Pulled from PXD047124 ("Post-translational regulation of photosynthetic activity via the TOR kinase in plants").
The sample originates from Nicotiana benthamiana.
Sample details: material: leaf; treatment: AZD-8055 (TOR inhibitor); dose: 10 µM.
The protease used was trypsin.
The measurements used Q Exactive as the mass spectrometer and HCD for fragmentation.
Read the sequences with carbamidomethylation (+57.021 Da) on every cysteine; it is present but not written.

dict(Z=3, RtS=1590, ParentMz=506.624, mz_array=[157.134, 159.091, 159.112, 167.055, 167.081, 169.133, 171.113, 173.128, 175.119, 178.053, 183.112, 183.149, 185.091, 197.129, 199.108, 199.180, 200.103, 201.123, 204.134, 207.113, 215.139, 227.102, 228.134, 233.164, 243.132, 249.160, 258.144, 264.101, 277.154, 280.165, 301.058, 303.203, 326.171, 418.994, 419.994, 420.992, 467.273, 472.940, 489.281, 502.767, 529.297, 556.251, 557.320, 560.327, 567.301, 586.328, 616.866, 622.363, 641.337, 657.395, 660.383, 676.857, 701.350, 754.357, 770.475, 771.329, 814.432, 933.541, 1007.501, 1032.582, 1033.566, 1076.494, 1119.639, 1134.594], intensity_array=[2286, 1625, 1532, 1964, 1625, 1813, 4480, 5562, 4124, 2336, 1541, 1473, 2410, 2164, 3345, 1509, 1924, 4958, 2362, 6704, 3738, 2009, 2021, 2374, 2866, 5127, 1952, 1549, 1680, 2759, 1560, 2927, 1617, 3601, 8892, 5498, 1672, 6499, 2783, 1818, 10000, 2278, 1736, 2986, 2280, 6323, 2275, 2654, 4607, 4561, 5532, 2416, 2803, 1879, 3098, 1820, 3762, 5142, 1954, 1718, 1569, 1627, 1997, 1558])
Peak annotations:
- 529.297: y5
- 472.940: y13^3
- 660.383: y12^2
- 933.541: y8
- 657.395: y6
- 171.113: a2
- 199.108: b2
- 770.475: y7
- 560.327: y10^2
- 303.203: y3
- 204.134: y2
- 616.866: y11^2
- 1119.639: y10
- 258.144: a3
- 467.273: y8^2
- 326.171: internal-PEV
Sequences that fit:
1. TPSLSVYLKPEVGK: near certain, 99%
Modified residues: none
Molecular formula: C70H116N16O21
Intensity explained: 31%
Bond coverage: 10 of 13
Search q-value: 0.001
Neutral mass: 1516.850 Da
Order not shown by the fragments: S5-V6, P10-E11, G13-K14